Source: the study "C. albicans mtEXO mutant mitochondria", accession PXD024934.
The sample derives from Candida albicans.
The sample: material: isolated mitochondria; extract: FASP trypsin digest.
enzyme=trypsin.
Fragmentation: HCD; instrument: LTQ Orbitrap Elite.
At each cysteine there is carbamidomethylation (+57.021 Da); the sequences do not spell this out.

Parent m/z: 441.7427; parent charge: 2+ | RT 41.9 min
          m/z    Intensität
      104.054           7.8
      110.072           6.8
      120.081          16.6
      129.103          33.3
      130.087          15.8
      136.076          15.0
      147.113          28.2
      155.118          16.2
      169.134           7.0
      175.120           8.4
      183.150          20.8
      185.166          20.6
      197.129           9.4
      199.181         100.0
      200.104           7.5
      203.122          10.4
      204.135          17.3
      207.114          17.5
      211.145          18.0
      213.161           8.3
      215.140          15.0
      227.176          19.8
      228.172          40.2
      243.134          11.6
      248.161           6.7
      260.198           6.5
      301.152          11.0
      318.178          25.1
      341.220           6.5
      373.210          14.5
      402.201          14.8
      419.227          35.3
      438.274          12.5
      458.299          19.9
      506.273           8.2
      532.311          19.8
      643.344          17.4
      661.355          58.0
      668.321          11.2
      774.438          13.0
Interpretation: VMQYLTK
Confidence in the match: high
Modified residues: none
Chemical formula: C40H67N9O11S
Monoisotopic mass: 881.4681 Da
Share of listed intensity explained: 19%
Backbone bonds with an ion: 2 of 6
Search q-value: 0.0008
Taxon: Candida albicans
Neutral mass: 881.471 Da
Peak labels:
147.113  y_1
248.161  y_2
129.103  y_1-H2O
130.087  y_1-NH3
318.178  y_5-NH3²⁺
203.122  a_2
104.054  imm. M
136.076  imm. Y